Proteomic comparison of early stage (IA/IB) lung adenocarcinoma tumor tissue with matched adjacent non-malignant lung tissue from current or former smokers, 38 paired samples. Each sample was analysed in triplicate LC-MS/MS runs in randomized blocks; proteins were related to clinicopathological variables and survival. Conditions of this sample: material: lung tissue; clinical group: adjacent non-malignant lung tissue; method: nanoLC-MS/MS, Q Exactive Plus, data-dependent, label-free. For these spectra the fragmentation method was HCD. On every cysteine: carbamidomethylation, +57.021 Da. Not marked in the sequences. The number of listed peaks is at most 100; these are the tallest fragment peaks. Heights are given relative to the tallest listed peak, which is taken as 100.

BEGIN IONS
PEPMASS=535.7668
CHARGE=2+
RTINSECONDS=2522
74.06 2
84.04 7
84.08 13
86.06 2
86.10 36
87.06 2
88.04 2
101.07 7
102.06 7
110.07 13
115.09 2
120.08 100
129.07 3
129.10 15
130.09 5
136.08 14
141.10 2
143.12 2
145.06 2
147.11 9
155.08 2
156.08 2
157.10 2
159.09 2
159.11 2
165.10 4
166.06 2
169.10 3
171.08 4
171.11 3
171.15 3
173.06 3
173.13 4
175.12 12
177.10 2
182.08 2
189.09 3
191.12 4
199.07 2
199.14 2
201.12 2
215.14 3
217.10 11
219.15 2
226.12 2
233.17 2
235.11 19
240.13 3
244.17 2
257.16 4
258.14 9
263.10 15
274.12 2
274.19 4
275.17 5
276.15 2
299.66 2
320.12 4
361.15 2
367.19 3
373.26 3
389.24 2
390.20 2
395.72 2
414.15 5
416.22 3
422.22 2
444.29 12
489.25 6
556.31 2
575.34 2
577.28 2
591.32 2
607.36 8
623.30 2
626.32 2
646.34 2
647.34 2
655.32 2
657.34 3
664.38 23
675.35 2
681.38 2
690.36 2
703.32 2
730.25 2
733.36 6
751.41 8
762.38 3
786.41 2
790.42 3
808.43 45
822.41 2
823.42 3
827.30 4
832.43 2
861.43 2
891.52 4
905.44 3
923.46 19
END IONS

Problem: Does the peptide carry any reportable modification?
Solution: None to report.

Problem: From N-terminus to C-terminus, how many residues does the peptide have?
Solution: It contains 10 residues.

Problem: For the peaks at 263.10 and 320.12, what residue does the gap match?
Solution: The two peaks differ by 57.02; this matches glycine (G), residue mass 57.02.

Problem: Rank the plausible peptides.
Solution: FDGSGYAVVR
Probability: 99%
Not ruled out: nothing close

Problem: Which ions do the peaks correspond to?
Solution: F immonium (120.08), y8 (808.43), y6 (664.38), a2 (235.11), y9 (923.46), b2 (263.10), Y immonium (136.08), y4 (444.29), y1 (175.12), y7 (751.41), y5 (607.36), y2-NH3 (257.16), b3 (320.12), y2 (274.19), y9-H2O (905.44), int VV-CO (171.15), y3 (373.26), int DG (173.06), y8-H2O (790.42), int AV (171.11), int AV-CO (143.12), int GS (145.06), y8-H2O++ (395.72), int VV (199.14), D immonium (88.04)

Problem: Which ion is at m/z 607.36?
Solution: The peak at m/z 607.36 is assigned to y5, which represents the last 5 residues (YAVVR), charge 1+.